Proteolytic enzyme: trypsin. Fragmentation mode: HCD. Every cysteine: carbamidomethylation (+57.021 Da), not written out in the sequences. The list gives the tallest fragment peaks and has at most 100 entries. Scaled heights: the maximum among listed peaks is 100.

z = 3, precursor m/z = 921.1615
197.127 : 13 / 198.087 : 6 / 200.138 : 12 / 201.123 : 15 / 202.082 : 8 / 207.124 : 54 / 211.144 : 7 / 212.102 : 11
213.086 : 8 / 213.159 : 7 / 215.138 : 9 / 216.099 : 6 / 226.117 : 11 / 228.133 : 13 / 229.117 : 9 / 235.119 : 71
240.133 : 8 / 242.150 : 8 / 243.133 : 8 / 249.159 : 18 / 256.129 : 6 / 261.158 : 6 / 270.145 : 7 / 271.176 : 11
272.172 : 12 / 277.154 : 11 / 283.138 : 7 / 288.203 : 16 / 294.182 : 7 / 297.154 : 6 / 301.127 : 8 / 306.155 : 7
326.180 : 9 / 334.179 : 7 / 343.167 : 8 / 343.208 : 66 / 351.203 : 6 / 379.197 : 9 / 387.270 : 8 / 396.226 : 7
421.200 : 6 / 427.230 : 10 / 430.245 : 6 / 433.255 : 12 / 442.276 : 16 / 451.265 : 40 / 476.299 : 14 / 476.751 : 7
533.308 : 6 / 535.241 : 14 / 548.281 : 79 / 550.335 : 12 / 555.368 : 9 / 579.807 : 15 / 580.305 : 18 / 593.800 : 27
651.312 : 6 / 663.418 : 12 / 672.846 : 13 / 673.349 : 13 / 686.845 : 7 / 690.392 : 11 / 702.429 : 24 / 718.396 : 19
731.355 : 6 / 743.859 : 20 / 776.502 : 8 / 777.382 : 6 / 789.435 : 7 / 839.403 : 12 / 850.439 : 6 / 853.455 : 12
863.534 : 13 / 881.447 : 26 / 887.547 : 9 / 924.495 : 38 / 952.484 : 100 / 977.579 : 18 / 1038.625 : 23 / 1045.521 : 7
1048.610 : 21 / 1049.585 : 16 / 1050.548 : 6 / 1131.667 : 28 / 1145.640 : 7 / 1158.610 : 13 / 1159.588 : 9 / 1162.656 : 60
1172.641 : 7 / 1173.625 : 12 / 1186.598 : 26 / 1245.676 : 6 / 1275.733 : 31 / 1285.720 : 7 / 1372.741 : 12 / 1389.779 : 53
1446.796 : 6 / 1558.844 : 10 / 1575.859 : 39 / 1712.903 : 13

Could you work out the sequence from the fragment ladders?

The precursor ion at m/z 921.1615 carries charge 3+, so its neutral mass is 2760.463 Da.

y ions read from the C-terminal end; the starting point is water plus a proton (19.018):
y2 288.203: +269.185 = a mass that would fit L/I + R
y3 387.270: +99.067 = V
y4 550.335: +163.065 = Y
y5 663.418: +113.083 = L/I
y6 776.502: +113.084 = L/I
y7 863.534: +87.032 = S
y8 977.579: +114.045 = N
y9 1048.610: +71.031 = A
y10 1162.656: +114.046 = N
y11 1275.733: +113.077 = L/I
y12 1389.779: +114.046 = N
y13 1575.859: +186.080 = W
y14 1712.903: +137.044 = H
Last y ion to MH+: 1048.57 = a stretch that the mass alone does not identify

Beginning at a proton (1.007), read the b ions from the N-terminus:
b2 277.154: +276.147 = a mass that would fit L/I + Y
b3 433.255: +156.101 = R
b4 548.281: +115.026 = a gap consistent with D
b6 718.396: +170.115 = a mass that would fit A + V, or G + L/I
b7 881.447: +163.051 = Y
b8 952.484: +71.037 = A
b10 1186.598: +234.114 = a mass that would fit A + Y, or F + S, or H + P

Given the precursor mass, the b ion at 952.484 and the y ion at 1712.903 break bonds that are 97.09 apart: P

Result: [gap 276.147]R[gap 115.026][gap 170.115]YAPHWNLNANSLLYV[gap 269.185], incomplete where a mass is shown. L = Leu or Ile.

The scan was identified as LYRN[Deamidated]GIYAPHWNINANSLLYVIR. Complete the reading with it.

LY accounts for the 276.147 gap (calc. 276.147).
N[Deamidated] accounts for the 115.026 gap (calc. 115.027).
GI accounts for the 170.115 gap (calc. 170.106).
IR accounts for the 269.185 gap (calc. 269.185).
Whole peptide: calculated 2760.450 Da, measured 2760.463.

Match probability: 0.98
Annotated peaks:
m/z 200.138: int(NI-CO)
m/z 201.123: int(SL)
m/z 202.082: int(NS)
m/z 207.124: int(PH-CO)
m/z 213.159: int(VI)
m/z 228.133: int(NI)
m/z 235.119: int(PH)
m/z 249.159: a2+
m/z 271.176: y2-NH3+
m/z 277.154: b2+
m/z 288.203: y2+
m/z 301.127: int(WN)
m/z 306.155: int(APH)
m/z 387.270: y3+
m/z 421.200: int(PHW)
m/z 433.255: b3+
m/z 476.751: b8++
m/z 533.308: y4-NH3+
m/z 535.241: int(PHWN)
m/z 548.281: b4+
m/z 550.335: y4+
m/z 593.800: b10++
m/z 663.418: y5+
m/z 686.845: b11++
m/z 690.392: a6+
m/z 718.396: b6+
m/z 743.859: b12++
m/z 776.502: y6+
m/z 853.455: a7+
m/z 863.534: y7+
m/z 881.447: b7+
m/z 924.495: a8+
m/z 952.484: b8+
m/z 977.579: y8+
m/z 1048.610: y9+
m/z 1145.640: y10-NH3+
m/z 1158.610: a10+
m/z 1162.656: y10+
m/z 1186.598: b10+
m/z 1275.733: y11+
m/z 1372.741: y12-NH3+
m/z 1389.779: y12+
m/z 1558.844: y13-NH3+
m/z 1575.859: y13+
m/z 1712.903: y14+